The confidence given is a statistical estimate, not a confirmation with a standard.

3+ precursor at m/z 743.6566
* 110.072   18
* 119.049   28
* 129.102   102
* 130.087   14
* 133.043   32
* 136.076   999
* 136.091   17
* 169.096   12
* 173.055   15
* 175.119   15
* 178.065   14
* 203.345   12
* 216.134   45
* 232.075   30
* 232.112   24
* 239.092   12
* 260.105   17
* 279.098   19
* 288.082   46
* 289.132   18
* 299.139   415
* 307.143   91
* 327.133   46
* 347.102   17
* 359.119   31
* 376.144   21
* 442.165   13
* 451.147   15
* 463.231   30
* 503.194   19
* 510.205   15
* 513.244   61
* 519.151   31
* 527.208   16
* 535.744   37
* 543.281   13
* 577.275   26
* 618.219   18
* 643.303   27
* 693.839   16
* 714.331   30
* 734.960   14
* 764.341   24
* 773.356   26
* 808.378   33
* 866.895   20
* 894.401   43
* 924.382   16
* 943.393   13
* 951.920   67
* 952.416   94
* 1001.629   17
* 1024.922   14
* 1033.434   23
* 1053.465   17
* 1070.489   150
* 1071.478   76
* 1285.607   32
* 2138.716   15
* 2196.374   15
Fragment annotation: 307.143 (y2 +C(cam)K); 463.231 (y4 +GV); 577.275 (y5 +N); 714.331 (y6 +H); 1070.489 (y9 +PC(cam)V); 535.744 (y9++); 1285.607 (y11 +SK); 643.303 (y11++); 808.378 (y14++ +AC(cam)V); 894.401 (y16++ +GD); 951.920 (y17++ +D); 1033.434 (y18++ +Y); 327.133 (b2 +YY); 442.165 (b3 +D); 129.102 (y1-H2O); 130.087 (y1-NH3); 289.132 (y2-H2O); 1053.465 (y9-NH3); 764.341 (y13-NH3++); 943.393 (y17-NH3++); 1024.922 (y18-NH3++); 299.139 (a2); 173.055 (int DG); 216.134 (int SK); 232.075 (int AC(cam)); 232.112 (int C(cam)V-CO); 260.105 (int C(cam)V); 279.098 (int YD); 288.082 (int DGD); 347.102 (int DAC(cam)); 359.119 (int DGDA); 451.147 (int YDGD); 110.072 (imm. H); 133.043 (imm. C(cam)); 136.076 (imm. Y); 952.416 (y17++ iso1)
First choice: YYDGDAC(cam)VSKPC(cam)VHNGVC(cam)K, probability 99%
PTMs: carbamidomethylation on C7, carbamidomethylation on C12 and carbamidomethylation on C18
Monoisotopic mass: 2227.9449 Da
Mass error: +1.4 ppm
Backbone bonds with an ion: 10 of 18
Protein match: coagulation factor Xa (f10, A0A1S3MXE9)
Location: 81-99
Residues the ladder does not order: G4-D5, A6-V8, S9-K10, P11-V13, G16-V17, C18-K19

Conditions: Biological source: Salmo salar. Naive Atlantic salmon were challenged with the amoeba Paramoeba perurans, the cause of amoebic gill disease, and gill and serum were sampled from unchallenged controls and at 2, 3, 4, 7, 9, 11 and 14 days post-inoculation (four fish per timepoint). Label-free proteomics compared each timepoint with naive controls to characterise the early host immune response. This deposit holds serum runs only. Conditions of this sample: material: blood serum. For digestion, trypsin was used. How were the spectra acquired? On Q Exactive, using HCD.